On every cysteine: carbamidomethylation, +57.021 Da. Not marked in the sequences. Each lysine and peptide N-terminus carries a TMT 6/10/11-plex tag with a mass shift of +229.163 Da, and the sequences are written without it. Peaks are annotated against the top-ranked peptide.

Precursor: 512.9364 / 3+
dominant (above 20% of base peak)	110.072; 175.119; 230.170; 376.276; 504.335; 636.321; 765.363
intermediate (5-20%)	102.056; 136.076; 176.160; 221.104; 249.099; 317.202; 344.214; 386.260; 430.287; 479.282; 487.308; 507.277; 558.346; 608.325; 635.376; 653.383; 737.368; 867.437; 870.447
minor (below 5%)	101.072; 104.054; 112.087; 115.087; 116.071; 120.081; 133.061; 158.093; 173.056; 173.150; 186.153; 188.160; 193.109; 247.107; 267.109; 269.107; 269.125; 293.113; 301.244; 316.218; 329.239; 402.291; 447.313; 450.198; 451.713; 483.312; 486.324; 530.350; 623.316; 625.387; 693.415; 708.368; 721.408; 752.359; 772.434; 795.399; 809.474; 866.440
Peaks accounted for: 376.276: y1 +K, 504.335: y2 +Q, 635.376: y3 +M, 772.434: y4 +H, 344.214: b1 +N, 507.277: b2 +Y, 636.321: b3 +E, 765.363: b4 +E, 451.713: b5^2 +H, 486.324: y2-H2O, 487.308: y2-NH3, 316.218: a1, 479.282: a2, 608.325: a3, 737.368: a4, 249.099: int EH-H2O, 267.109: int EH, 269.107: int HM, 293.113: int YE, 101.072: immonium Q, 102.056: immonium E, 104.054: immonium M, 110.072: immonium H, 136.076: immonium Y, 230.170: intact tag
Leading candidate: NYEEHMQK [confident]
Modifications: only the fixed ones | Formula: C61[13C]8H107N15[15N]2O20S | Precursor error: +4.3 ppm | Explained intensity: 67% | Bonds covered: 7 of 7 | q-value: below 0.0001 | Protein: Small ribosomal subunit protein uS15m (Mrps15, Q9DC71) | Protein positions: 139-146 | Organism: Mus musculus | Order not fixed by the main ion series: none

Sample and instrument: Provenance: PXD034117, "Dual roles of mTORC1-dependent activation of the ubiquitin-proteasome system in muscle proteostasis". This one is from Mus musculus. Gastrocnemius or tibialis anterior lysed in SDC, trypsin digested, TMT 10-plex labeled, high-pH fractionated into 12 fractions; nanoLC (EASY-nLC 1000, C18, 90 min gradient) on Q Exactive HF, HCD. Experimental condition: material: skeletal muscle. enzyme=trypsin. The mass spectrometer used for acquisition was Q Exactive HF.